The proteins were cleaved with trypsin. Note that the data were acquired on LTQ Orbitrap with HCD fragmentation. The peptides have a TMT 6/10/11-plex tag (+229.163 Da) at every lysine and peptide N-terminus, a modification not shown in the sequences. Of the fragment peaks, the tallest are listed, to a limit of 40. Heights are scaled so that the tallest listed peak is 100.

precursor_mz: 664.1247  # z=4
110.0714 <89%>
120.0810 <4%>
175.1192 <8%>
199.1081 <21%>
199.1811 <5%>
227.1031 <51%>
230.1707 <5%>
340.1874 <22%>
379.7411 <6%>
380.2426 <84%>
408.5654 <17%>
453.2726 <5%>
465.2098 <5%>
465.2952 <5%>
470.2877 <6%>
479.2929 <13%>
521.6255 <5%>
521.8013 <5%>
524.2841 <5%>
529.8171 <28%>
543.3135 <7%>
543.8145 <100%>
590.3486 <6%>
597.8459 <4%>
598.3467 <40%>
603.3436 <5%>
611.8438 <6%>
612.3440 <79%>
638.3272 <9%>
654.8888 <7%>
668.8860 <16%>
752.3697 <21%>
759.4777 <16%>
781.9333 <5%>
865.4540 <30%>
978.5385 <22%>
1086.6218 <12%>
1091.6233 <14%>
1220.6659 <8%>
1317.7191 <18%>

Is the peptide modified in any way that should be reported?
Nope.

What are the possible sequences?
1) GKDPTEHIPEIILNNFTTR: 99%

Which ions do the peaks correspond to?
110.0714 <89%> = H immonium
120.0810 <4%> = F immonium
175.1192 <8%> = y1
199.1081 <21%> = int(PT)
199.1811 <5%> = unassigned
227.1031 <51%> = int(PE)
230.1707 <5%> = intact tag
340.1874 <22%> = int(IPE)
379.7411 <6%> = unassigned
380.2426 <84%> = b3^2
408.5654 <17%> = b7^3
453.2726 <5%> = int(IPEI)
465.2098 <5%> = int(PTEH)
465.2952 <5%> = unassigned
470.2877 <6%> = b5-H2O^2
479.2929 <13%> = b5^2
521.6255 <5%> = b10^3
521.8013 <5%> = unassigned
524.2841 <5%> = y4
529.8171 <28%> = unassigned
543.3135 <7%> = unassigned
543.8145 <100%> = b6^2
590.3486 <6%> = unassigned
597.8459 <4%> = unassigned
598.3467 <40%> = unassigned
603.3436 <5%> = b7-H2O^2
611.8438 <6%> = unassigned
612.3440 <79%> = b7^2
638.3272 <9%> = y5
654.8888 <7%> = unassigned
668.8860 <16%> = b8^2
752.3697 <21%> = y6
759.4777 <16%> = b3
781.9333 <5%> = b10^2
865.4540 <30%> = y7
978.5385 <22%> = y8
1086.6218 <12%> = b6
1091.6233 <14%> = y9
1220.6659 <8%> = y10
1317.7191 <18%> = y11

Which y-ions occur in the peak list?
y1, y4, y5, y6, y7, y8, y9, y10 and y11.

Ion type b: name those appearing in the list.
b3, b5, b6, b7, b8 and b10.

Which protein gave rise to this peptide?
Ribosome production factor 1 (RPF1, Q9H9Y2), residues 236 to 254.